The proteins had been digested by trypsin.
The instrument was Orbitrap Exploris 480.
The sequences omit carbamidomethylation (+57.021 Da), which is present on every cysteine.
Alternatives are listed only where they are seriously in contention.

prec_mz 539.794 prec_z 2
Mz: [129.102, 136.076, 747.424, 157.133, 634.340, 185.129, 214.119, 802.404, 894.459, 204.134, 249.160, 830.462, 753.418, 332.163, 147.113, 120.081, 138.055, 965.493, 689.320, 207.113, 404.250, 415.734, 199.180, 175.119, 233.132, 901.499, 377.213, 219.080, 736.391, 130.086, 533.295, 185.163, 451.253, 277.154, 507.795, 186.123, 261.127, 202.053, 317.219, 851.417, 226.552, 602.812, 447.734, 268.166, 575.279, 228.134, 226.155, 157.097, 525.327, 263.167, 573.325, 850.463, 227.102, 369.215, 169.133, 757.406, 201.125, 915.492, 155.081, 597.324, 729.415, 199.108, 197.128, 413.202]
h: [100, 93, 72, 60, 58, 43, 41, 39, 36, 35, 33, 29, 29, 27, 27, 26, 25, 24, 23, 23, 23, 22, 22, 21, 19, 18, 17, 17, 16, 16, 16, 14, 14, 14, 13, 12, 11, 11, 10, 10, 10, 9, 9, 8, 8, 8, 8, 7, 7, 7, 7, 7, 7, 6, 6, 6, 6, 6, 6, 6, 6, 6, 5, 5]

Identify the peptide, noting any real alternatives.
LAM[Oxidation]LTESLGK
Assignment confidence: almost certain, 99%
Could also be: none in contention

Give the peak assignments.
{"y1-H2O": 129.102, "y1-NH3": 130.086, "y1": 147.113, "a2": 157.133, "b2": 185.129, "y2-H2O": 186.123, "y2": 204.134, "b3-CH4SO": 268.166, "y3": 317.219, "b3": 332.163, "y4": 404.250, "y8-CH4SO++": 415.734, "y8++": 447.734, "prec-CH4SO++": 507.795, "y5": 533.295, "y6": 634.340, "y7-H2O": 729.415, "y7": 747.424, "y8-CH4SO": 830.462, "y8": 894.459, "y9-CH4SO": 901.499, "y9": 965.493}
Apparently also in the isolation window: YLLNGDEVR [z=2] - y1 175.119, b2 277.154, y5 575.279, y6 689.320, y7 802.404, y8 915.492